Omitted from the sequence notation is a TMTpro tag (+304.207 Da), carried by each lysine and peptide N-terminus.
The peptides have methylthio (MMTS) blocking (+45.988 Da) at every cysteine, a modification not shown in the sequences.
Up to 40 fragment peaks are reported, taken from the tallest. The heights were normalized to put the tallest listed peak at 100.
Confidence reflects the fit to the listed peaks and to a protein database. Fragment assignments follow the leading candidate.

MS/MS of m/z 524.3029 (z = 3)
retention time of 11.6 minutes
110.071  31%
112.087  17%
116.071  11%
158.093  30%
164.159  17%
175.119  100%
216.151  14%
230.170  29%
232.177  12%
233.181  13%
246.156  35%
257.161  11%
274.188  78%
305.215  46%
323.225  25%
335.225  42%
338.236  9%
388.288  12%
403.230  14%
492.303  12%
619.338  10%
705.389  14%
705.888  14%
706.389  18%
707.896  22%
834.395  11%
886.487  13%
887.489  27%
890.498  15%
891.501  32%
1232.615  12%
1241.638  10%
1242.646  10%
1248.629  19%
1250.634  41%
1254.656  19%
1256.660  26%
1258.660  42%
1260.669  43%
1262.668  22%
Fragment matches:
175.119  y1
274.188  y2
305.215  whole tag
158.093  y1-NH3
112.087  immonium R-NH3
403.230  y3
834.395  y7
257.161  y2-NH3
Peptide call: KSSQEEVR
P(correct): 0.99
Modifications: only the fixed ones
Monoisotopic mass: 1569.8972 Da
Precursor error: -6.5 ppm
Cleavages seen: 4 of 7
Protein match: Heterogeneous nuclear ribonucleoprotein F (HNRNPF, P52597)
Position in protein: 185-192
Species: Homo sapiens
Cleavage: one end was not made by the enzyme
Order taken from the database: S2-E5

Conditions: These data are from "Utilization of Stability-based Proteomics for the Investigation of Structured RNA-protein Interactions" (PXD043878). Sampled organism(s): Homo sapiens. Experimental condition: strain: LNCaP; material: nuclear lysate. enzyme=trypsin. For these measurements the instrument was Orbitrap Exploris 480 and fragmentation was done by HCD.